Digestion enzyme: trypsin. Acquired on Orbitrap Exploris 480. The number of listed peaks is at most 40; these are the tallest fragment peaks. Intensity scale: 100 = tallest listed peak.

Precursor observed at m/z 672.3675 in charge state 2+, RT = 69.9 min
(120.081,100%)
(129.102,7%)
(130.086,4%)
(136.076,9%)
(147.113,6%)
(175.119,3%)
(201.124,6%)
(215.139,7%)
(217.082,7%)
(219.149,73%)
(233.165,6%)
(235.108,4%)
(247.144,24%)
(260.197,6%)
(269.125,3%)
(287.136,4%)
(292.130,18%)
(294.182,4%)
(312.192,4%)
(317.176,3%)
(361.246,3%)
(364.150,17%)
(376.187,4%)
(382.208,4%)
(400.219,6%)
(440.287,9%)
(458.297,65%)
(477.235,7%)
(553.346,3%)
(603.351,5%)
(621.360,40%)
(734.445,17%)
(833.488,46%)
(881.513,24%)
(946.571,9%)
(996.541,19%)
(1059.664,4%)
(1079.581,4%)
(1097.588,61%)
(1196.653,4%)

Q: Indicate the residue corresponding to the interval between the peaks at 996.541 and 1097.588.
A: The gap is 101.047, which matches threonine (T), residue mass 101.048.

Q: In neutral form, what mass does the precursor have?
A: In daltons, 1342.720, from (m/z − 1.00728) × 2.

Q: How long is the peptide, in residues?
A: It has 11 residues.

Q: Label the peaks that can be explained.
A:
120.081	immonium F
129.102	y1-H2O
130.086	y1-NH3
136.076	immonium Y
147.113	y1
201.124	int(VT)
215.139	int(TL)
217.082	int(TD)
219.149	a2
247.144	b2
260.197	y2
294.182	int(PTL-H2O)
312.192	int(PTL)
361.246	y3
364.150	int(TDF)
376.187	int(DFI)
440.287	y4-H2O
458.297	y4
477.235	int(TDFI)
603.351	y5-H2O
621.360	y5
734.445	y6
881.513	y7
996.541	y8
1079.581	y9-H2O
1097.588	y9
1196.653	y10

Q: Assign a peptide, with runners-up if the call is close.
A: FVTDFIYPTLK, very strong

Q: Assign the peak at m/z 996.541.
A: Ion: y8. m/z: 996.541. Corresponds to the last 8 residues (DFIYPTLK), charge 1+.

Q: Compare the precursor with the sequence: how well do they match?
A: The m/z should be 672.3659 in theory, so the error is +2.3 ppm.

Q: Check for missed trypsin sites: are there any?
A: No missed cleavages.